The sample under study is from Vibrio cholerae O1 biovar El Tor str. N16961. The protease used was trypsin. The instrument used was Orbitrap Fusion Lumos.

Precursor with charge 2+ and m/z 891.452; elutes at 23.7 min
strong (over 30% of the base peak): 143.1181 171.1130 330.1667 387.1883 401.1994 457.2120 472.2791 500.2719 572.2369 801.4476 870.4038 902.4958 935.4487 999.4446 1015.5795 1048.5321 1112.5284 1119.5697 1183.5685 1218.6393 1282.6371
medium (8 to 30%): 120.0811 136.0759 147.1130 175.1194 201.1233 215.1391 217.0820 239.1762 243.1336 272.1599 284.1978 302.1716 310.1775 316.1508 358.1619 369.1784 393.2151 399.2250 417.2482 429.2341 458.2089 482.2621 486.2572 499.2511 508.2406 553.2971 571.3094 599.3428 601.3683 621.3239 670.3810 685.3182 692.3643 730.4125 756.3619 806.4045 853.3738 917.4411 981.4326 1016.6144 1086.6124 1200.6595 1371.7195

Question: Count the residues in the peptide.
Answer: The peptide has 16 residues.

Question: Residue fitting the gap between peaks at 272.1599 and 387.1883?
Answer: The spacing of 115.0284 matches aspartate (D), whose residue mass is 115.0269.

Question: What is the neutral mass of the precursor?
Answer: (m/z − 1.00728) × 2 = 1780.889 Da.

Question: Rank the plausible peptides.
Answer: {"AVTDIVALENALDM[Oxidation]YK": "99%"}

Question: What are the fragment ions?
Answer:
  136.0759 imm(Y)
  143.1181 a2
  147.1130 y1
  171.1130 b2
  201.1233 internal-VT
  215.1391 internal-LE-CO
  217.0820 internal-TD
  243.1336 internal-LE
  272.1599 b3
  284.1978 internal-IVA
  310.1775 y2
  316.1508 internal-VTD
  330.1667 internal-TDI
  369.1784 b4-H2O
  387.1883 b4
  393.2151 y3-CH4SO
  399.2250 internal-DIVA
  429.2341 internal-VTDI
  457.2120 y3
  472.2791 a5
  482.2621 b5-H2O
  500.2719 b5
  508.2406 y4-CH4SO
  572.2369 y4
  599.3428 b6
  621.3239 y5-CH4SO
  670.3810 b7
  685.3182 y5
  692.3643 y6-CH4SO
  756.3619 y6
  806.4045 y14²⁺
  853.3738 y7-NH3
  870.4038 y7
  935.4487 y8-CH4SO
  981.4326 y8-H2O
  999.4446 y8
  1048.5321 y9-CH4SO
  1112.5284 y9
  1119.5697 y10-CH4SO
  1183.5685 y10
  1218.6393 y11-CH4SO
  1282.6371 y11

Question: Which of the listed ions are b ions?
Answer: b2, b3, b4, b5, b6 and b7.

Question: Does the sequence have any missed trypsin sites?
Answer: Missed sites: 0.

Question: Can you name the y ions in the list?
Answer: y1, y2, y3, y4, y5, y6, y7, y8, y9, y10, y11 and y14.

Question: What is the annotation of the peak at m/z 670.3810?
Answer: m/z 670.3810 is assigned as b7, that is, the first 7 residues (AVTDIVA), charge 1+.